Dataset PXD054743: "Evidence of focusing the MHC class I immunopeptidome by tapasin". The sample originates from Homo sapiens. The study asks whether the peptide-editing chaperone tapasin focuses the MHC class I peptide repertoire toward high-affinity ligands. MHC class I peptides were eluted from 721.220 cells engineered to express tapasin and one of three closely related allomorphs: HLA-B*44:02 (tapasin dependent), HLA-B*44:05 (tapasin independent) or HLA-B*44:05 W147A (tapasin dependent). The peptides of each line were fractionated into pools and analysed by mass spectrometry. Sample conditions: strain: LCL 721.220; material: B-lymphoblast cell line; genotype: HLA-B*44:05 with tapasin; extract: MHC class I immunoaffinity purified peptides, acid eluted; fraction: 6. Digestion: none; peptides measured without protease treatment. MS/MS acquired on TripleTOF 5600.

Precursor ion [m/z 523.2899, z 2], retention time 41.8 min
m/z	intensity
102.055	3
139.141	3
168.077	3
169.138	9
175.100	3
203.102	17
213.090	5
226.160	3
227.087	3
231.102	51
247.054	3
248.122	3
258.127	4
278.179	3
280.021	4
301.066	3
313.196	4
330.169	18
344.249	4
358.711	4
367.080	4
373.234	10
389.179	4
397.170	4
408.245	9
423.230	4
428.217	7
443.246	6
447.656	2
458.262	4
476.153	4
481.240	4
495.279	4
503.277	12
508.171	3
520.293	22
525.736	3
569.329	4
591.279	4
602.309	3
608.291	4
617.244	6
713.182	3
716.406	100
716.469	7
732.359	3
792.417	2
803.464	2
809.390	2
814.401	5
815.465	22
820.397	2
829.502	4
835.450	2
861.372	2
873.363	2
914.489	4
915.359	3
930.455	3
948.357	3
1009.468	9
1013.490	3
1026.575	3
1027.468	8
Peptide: TEVPVPTRF
Est. probability: 0.95
Could also be: none in contention
Modified residues: none | Formula: C48H76N12O14 | Error: +4.6 ppm | Cleavages seen: 4 of 8 | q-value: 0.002 | Measured neutral mass: 1044.565 Da | Order taken from the database: T1-E2, P4-V5, T7-F9
Fragment ions:
716.406  y6
231.102  b2
520.293  y4
815.465  y7
330.169  b3
203.102  a2
408.245  y7++
213.090  b2-H2O
423.230  y3
358.711  y6++
102.055  imm(E)